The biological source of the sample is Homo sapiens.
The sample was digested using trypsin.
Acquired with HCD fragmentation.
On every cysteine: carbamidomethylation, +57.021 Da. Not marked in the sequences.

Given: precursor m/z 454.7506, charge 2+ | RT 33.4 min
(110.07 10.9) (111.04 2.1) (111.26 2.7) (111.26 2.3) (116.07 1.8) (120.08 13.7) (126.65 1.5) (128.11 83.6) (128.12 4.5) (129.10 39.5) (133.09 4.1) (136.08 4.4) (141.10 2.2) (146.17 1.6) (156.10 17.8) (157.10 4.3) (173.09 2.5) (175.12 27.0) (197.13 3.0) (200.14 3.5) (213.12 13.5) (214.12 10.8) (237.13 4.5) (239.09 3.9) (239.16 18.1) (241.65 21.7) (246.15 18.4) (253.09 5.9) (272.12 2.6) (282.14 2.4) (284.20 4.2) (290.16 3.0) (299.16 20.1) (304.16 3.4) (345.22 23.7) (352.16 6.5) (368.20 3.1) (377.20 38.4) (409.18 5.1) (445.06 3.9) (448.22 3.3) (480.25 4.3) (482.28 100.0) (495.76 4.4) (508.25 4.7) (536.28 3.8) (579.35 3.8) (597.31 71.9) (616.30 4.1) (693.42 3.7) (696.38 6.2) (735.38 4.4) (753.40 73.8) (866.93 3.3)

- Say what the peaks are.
  175.12 = y1; 246.15 = y2; 345.22 = y3; 482.28 = y4; 241.65 = y4++; 597.31 = y5; 299.16 = y5++; 696.38 = y6; 753.40 = y7; 377.20 = y7++; 156.10 = b1; 213.12 = b2; 290.16 = y5-H2O++; 735.38 = y7-H2O; 368.20 = y7-H2O++; 128.11 = a1; 284.20 = a3; 129.10 = internal GV-CO; 157.10 = internal GV; 237.13 = internal HV; 253.09 = internal DH; 272.12 = internal GVD; 352.16 = internal VDH; 409.18 = internal GVDH; 110.07 = H immonium

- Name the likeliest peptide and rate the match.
  1. [+42.0106]-IGVDHVAR [99%]

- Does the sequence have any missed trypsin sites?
  No.

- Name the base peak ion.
  It is y4 at m/z 482.28: the last 4 residues (HVAR), charge 1+.

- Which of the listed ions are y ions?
  y1, y2, y3, y4, y5, y6 and y7.

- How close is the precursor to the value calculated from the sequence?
  The computed m/z is 454.7511; the error is therefore -1.0 ppm.